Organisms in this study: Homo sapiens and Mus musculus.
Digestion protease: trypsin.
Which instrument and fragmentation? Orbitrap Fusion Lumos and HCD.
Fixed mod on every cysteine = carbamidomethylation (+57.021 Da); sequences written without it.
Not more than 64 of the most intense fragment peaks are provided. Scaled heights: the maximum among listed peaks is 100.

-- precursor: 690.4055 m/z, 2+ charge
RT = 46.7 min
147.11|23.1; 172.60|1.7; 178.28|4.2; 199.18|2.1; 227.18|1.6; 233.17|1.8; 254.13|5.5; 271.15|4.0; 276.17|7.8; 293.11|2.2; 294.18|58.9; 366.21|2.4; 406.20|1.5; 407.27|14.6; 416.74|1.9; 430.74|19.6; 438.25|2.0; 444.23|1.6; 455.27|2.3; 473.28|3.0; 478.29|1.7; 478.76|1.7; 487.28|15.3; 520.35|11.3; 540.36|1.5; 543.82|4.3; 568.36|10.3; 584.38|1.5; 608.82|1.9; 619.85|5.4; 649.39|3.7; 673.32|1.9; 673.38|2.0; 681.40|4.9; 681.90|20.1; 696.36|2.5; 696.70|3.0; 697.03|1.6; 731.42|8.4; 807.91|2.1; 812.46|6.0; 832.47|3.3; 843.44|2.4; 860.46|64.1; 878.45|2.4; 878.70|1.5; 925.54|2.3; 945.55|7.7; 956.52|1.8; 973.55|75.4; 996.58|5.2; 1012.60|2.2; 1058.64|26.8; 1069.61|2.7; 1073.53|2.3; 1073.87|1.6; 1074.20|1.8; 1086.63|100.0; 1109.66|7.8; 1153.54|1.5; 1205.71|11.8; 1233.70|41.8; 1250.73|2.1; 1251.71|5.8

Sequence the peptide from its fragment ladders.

In neutral form, the 2+ precursor at m/z 690.4055 has a mass of 1378.796 Da.

y series read C-terminus first; origin at water plus a proton (19.018):
y1 147.11: +128.09 = K
y2 294.18: +147.07 = F
y3 407.27: +113.09 = L/I
y4 520.35: +113.08 = L/I
y5 649.39: +129.04 = E
y6 812.46: +163.07 = Y
y7 925.54: +113.08 = L/I
y8 996.58: +71.04 = A
y9 1109.66: +113.08 = L/I
Remaining mass between the last y ion and MH+: 270.14 = a gap that fits N + R (order open)

Take a proton (1.007) as the start and read the b series from the N-terminus:
b2 271.15: +270.14 = a gap that fits N + R (order open)
b4 455.27: +184.12 = a gap that fits A + L/I (order open)
b5 568.36: +113.09 = L/I
b6 731.42: +163.06 = Y
b7 860.46: +129.04 = E
b8 973.55: +113.09 = L/I
b9 1086.63: +113.08 = L/I
b10 1233.70: +147.07 = F
Delta mass, final b ion to full peptide (MH+ minus water): 128.09 = K

Reading, N- to C-terminus: <gap 270.14>LALYELLFK (unresolved stretches are given as masses). L stands for leucine or isoleucine, which have the same mass.

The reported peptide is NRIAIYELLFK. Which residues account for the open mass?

Gap 270.14 -> NR (270.144)
The whole peptide comes to 1378.797 Da, against 1378.796 measured.

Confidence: 99%
Explained peaks: 147.11 -> y1, 199.18 -> int LL-CO, 227.18 -> int LL, 254.13 -> b2-NH3, 271.15 -> b2, 276.17 -> b5-NH3++, 293.11 -> int YE, 294.18 -> y2, 366.21 -> b6++, 406.20 -> int IYE, 407.27 -> y3, 430.74 -> b7++, 438.25 -> b4-NH3, 455.27 -> b4, 478.76 -> b8-NH3++, 487.28 -> b8++, 520.35 -> y4, 540.36 -> a5, 543.82 -> b9++, 568.36 -> b5, 649.39 -> y5, 681.40 -> precursor-H2O++, 681.90 -> precursor-NH3++, 731.42 -> b6, 812.46 -> y6, 832.47 -> a7, 843.44 -> b7-NH3, 860.46 -> b7, 925.54 -> y7, 945.55 -> a8, 956.52 -> b8-NH3, 973.55 -> b8, 996.58 -> y8, 1058.64 -> a9, 1069.61 -> b9-NH3, 1086.63 -> b9, 1109.66 -> y9, 1205.71 -> a10, 1233.70 -> b10